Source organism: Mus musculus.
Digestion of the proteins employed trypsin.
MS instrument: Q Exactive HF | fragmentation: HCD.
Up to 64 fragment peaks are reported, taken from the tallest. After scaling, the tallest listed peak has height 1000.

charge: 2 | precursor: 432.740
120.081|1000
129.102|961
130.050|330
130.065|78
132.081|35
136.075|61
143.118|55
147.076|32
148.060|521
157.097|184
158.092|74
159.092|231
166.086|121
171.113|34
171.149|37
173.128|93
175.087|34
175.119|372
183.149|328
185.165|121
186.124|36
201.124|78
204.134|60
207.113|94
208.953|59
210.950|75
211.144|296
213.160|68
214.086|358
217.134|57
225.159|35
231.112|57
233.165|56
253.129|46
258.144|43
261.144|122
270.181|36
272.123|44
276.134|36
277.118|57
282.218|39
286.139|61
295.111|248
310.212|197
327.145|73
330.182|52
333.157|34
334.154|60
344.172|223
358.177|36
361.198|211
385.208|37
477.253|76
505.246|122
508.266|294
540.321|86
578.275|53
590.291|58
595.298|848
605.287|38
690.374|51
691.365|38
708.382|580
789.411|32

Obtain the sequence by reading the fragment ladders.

With m/z 432.740 and charge 2+, the precursor has a neutral mass of 863.465 Da.

y ladder from the C-terminus, baseline water + proton = 19.018:
y1 175.119: +156.101 = R
y2 361.198: +186.079 = W
y3 508.266: +147.068 = F
y4 595.298: +87.032 = S
y5 708.382: +113.084 = L/I
Intact peptide (MH+) less the final y ion: 156.09 = maybe R, or G + V; order not shown

b series, read from the N-terminus, starting from a proton (1.007):
b? 157.097: +156.090 = maybe R, or G + V; order not shown
b? 270.181: +113.084 = L/I

The steps fix <156.090>LSFWR, where a mass stands for residues that they leave open. Read L as L or I.

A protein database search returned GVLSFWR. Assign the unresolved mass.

GV accounts for the 156.090 gap (calc. 156.090).
The whole peptide comes to 863.465 Da, against 863.465 measured.

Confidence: 98%
Ions assigned: y(1) = 175.119, y(2) = 361.198, y(3) = 508.266, y(4) = 595.298, y(5) = 708.382, b(2) = 157.097, b(3) = 270.181, y(1)-NH3 = 158.092, y(2)-NH3 = 344.172, y(4)-NH3 = 578.275, a(2) = 129.102, internal LS-CO = 173.128, internal VL-CO = 185.165, internal LS = 201.124, internal VL = 213.160, internal FW = 334.154, Imm-F = 120.081, Imm-W = 159.092